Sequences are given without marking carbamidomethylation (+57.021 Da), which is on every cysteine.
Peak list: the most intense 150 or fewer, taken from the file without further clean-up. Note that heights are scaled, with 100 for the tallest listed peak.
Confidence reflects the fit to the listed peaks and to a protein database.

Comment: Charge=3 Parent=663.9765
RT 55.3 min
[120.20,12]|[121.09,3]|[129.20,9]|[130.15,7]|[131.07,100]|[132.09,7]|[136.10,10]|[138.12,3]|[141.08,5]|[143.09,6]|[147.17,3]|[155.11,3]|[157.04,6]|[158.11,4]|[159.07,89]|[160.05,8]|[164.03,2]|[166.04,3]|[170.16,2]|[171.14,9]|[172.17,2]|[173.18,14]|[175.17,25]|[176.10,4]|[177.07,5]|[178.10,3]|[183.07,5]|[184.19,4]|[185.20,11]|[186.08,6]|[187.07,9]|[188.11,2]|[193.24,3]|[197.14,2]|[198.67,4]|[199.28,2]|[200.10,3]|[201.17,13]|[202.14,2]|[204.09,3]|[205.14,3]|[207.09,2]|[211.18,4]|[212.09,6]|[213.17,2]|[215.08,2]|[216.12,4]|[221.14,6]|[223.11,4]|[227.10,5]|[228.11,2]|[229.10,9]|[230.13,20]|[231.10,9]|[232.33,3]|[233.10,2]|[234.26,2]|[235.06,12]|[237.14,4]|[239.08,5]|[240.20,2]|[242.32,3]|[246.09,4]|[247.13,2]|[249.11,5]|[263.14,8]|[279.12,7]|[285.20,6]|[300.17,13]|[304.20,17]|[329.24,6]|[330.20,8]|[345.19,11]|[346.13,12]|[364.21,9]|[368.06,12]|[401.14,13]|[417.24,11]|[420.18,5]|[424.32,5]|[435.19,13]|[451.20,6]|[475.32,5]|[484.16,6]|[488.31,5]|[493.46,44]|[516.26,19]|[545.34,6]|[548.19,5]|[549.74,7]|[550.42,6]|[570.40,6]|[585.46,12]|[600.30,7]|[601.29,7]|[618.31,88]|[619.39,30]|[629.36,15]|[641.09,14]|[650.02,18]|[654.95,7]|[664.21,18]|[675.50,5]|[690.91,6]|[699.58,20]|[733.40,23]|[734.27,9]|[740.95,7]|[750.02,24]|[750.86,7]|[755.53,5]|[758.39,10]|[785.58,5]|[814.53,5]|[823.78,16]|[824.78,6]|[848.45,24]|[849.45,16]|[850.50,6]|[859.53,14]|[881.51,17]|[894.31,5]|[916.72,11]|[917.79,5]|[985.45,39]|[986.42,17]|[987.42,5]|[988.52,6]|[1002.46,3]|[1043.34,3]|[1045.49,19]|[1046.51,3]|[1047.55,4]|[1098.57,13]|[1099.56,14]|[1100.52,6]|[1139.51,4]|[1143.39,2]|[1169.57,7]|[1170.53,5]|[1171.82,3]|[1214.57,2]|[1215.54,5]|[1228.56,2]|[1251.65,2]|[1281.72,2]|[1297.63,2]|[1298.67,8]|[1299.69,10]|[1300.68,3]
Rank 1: SAADFTVEALHDDPTSSAR (secure, 99%)
Elemental formula: C83H128N24O33
Calculated monoisotopic mass: 1988.9076 Da
Error: +0.1 ppm
Share of listed intensity explained: 51%
Bonds covered: 15 of 18
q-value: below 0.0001
Organism: Mycolicibacterium smegmatis
Residues the ladder does not order: S1-A2, P14-T15
Annotated peaks:
a2+ 131.07
b2+ 159.07
y6+ 618.31
y9++ 493.46
y9+ 985.45
y6+ M+1 619.39
y1+ 175.17
y8+ 848.45
y14++ 750.02
y7+ 733.40
y13++ 699.58
b3+ 230.13
y12++ 650.02
y9+ M+1 986.42
y8+ M+1 849.45
y15++ 823.78
b12++ 629.36
y10+ 1098.57
F immonium 120.20
y11++ 585.46
y17++ 916.72
b4+ 345.19
y2-NH3+ 229.10
y7+ M+1 734.27
y12+ 1298.67
y11+ 1169.57
y10++ 549.74
y6-NH3+ 601.29
y6-H2O+ 600.30
b3-H2O+ 212.09
y4+ 420.18
b2-H2O+ 141.08
y11+ M+1 1170.53
y2+ 246.09

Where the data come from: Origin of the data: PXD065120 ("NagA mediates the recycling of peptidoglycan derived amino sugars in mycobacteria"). Sample: Mycolicibacterium smegmatis. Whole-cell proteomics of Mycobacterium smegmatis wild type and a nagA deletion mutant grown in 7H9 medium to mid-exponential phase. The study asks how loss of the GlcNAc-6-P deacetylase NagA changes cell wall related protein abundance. The sample: material: whole cells; medium: Middlebrook 7H9; time: mid-exponential phase (OD600 0.8); genotype: wild type. Protease for the digest: trypsin. The spectra were recorded on Orbitrap Fusion. Fragment masses are of low resolution, good to about 0.5 m/z.